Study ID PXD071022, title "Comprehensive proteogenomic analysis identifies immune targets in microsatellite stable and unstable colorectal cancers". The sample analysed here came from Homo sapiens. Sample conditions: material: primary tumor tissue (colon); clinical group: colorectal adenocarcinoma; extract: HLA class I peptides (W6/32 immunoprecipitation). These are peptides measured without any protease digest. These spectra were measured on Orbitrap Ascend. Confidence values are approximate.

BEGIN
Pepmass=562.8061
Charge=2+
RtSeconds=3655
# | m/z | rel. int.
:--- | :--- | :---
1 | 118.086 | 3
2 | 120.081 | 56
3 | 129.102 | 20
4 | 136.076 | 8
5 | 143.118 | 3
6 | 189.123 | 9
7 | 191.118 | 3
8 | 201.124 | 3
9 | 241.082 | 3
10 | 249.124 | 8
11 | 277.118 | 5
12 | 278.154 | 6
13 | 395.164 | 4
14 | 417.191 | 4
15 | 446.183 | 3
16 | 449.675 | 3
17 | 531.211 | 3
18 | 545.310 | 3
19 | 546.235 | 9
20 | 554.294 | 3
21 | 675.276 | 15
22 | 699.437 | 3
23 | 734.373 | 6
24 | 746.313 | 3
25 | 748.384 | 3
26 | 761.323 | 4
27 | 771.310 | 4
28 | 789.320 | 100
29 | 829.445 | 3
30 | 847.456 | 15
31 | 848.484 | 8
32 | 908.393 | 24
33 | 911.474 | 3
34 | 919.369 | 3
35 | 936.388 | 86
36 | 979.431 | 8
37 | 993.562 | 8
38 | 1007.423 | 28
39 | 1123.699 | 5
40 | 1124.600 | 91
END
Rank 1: FEEKSIIKM [0.90]
Modifications: none
Formula: C51H85N11O15S
Calculated mass: 1123.5947 Da
Precursor mass error: +2.6 ppm
Backbone bonds with an ion: 3 of 8
Protein's organism: Homo sapiens
Measured neutral mass: 1123.598 Da
Ions assigned:
| m/z | ion |
|---|---|
| 278.154 | y2+ |
| 848.484 | y7+ |
| 277.118 | b2+ |
| 734.373 | b6+ |
| 847.456 | b7+ |
| 829.445 | b7-H2O+ |
| 249.124 | a2+ |
| 554.294 | p-NH3++ |
| 1124.600 | p+ |
| 120.081 | immonium F |
Probable co-eluting peptide: REMEENFAV, charge 2, m/z 562.76; its peaks: y1+ 118.086, y2+ 189.123, b3+ 417.191, b4+ 546.235, b5+ 675.276, b6+ 789.320, b7+ 936.388, b8+ 1007.423